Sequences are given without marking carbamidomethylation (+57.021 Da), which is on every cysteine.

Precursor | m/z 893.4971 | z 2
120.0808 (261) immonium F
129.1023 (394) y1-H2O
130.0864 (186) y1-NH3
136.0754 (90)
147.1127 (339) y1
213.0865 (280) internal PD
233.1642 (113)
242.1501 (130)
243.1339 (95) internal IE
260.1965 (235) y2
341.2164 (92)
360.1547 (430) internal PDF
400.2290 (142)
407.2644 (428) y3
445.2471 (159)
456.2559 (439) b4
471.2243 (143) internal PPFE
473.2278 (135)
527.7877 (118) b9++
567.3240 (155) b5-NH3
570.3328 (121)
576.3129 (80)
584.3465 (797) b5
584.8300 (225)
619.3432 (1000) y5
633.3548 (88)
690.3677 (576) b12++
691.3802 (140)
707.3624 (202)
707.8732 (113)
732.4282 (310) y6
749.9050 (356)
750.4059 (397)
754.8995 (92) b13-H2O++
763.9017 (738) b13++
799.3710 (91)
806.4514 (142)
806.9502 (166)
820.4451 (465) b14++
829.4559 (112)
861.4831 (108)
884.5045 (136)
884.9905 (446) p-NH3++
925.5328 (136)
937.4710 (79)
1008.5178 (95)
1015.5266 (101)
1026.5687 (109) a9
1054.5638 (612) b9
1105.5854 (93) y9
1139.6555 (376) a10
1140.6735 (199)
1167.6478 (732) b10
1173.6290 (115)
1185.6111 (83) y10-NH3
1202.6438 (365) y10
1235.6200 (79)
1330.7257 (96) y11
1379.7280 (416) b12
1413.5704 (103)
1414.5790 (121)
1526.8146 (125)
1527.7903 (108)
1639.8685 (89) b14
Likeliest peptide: RGIEKPPFELPDFIK
Probability correct: 99%
Modifications: none | Chemical formula: C85H132N20O22 | Monoisotopic mass: 1784.9825 Da | Precursor mass error: -1.6 ppm | Cleavages seen: 8 of 14 | Taxon: Homo sapiens | Residues whose order the peaks leave open: R1-E4, P7-E9, P11-D12

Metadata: The sample was sourced from Homo sapiens. Sample conditions: material: cultured cells; method: SILAC triplex (light, medium, heavy), Q Exactive HCD DDA; mixed cell types: embryonic stem cells, embryonic stem cell-derived MSC, bone marrow-derived MSC; extract: chromatin-bound protein fraction; fraction: 6. The proteins were cleaved with trypsin. Fragmentation type: HCD.